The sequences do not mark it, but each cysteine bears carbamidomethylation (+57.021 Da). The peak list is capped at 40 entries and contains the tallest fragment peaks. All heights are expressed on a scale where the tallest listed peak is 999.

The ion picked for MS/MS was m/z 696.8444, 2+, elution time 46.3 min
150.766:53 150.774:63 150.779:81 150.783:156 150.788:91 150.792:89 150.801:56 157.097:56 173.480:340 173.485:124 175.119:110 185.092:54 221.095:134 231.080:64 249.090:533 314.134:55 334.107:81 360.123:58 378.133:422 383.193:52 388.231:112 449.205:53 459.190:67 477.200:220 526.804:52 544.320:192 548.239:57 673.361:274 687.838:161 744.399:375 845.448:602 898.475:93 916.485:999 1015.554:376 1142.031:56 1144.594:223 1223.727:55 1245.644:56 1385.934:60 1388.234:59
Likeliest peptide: M[Oxidation]TEVATAEGVNVR
Posterior probability: 0.99
Theoretical neutral mass: 1391.6715 Da; Matched intensity: 78%; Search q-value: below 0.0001; Species: Chlamydomonas reinhardtii; Order not shown by the fragments: G9-V10, N11-V12
Peak labels: 157.097: int. GV | 175.119: y(1) | 185.092: b(2)-CH4SO | 221.095: a(2) | 231.080: b(2)-H2O | 249.090: b(2) | 314.134: b(3)-CH4SO | 360.123: b(3)-H2O | 378.133: b(3) | 388.231: y(3) | 449.205: a(4) | 459.190: b(4)-H2O | 477.200: b(4) | 544.320: y(5) | 548.239: b(5) | 673.361: y(6) | 687.838: p-H2O²⁺ | 744.399: y(7) | 845.448: y(8) | 898.475: y(9)-H2O | 916.485: y(9) | 1015.554: y(10) | 1144.594: y(11) | 1245.644: y(12)

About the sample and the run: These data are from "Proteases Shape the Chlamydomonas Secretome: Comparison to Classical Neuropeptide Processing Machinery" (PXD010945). This one is from Chlamydomonas reinhardtii. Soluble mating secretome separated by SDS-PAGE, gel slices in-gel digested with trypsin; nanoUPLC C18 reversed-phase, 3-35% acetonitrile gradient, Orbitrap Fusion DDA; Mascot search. Recorded for this sample: material: soluble secretome of mating gametes; extract: SDS-PAGE gel slice, tryptic digest. Proteins were digested with trypsin. Spectra were recorded on Orbitrap Fusion using HCD fragmentation.